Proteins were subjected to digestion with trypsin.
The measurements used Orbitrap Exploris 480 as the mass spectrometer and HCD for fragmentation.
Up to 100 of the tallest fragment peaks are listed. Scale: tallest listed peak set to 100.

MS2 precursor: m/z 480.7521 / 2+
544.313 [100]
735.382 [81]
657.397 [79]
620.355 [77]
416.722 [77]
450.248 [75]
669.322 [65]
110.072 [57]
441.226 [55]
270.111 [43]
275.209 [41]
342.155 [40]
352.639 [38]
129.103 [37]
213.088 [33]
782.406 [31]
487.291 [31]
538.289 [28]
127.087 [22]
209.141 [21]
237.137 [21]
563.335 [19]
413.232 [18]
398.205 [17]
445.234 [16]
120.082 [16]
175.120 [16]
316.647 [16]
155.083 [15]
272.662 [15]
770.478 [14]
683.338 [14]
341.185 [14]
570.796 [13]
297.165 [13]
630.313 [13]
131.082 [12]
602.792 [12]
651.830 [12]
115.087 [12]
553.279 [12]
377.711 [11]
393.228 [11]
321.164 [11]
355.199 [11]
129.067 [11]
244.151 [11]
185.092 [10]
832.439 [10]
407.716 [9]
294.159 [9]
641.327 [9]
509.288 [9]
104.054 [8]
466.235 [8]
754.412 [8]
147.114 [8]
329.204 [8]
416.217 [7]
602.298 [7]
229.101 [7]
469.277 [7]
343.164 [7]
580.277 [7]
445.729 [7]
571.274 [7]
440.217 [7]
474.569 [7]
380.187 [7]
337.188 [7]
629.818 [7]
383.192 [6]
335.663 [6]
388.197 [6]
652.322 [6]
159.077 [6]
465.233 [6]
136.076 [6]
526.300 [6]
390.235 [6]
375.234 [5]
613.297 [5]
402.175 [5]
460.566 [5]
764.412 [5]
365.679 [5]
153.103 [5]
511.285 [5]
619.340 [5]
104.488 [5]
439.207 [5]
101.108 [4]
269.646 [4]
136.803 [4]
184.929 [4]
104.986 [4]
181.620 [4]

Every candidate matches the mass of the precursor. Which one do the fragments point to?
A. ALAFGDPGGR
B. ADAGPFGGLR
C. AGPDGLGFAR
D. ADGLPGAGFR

(C)
The b and y ions that match come to 2 for A, 2 for B, 10 for C and 3 for D.

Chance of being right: 0.99
Peaks accounted for: 120.082 (immonium F); 129.067 (b2); 175.120 (y1); 270.111 (int(GPD)); 343.164 (int(DGLG)); 393.228 (y3); 407.716 (y8-H2O^2); 416.722 (y8^2); 440.217 (int(PDGLG)); 445.234 (y9^2); 450.248 (y4); 563.335 (y5); 620.355 (y6); 735.382 (y7); 832.439 (y8)
Probably co-isolated: FGHVPMILGPDKK, charge 3, m/z 480.27; its peaks: 147.114 (y1); 275.209 (y2); 390.235 (y3); 441.226 (b4); 487.291 (y4); 544.313 (y5); 657.397 (y6); 669.322 (b6); 770.478 (y7); 782.406 (b7)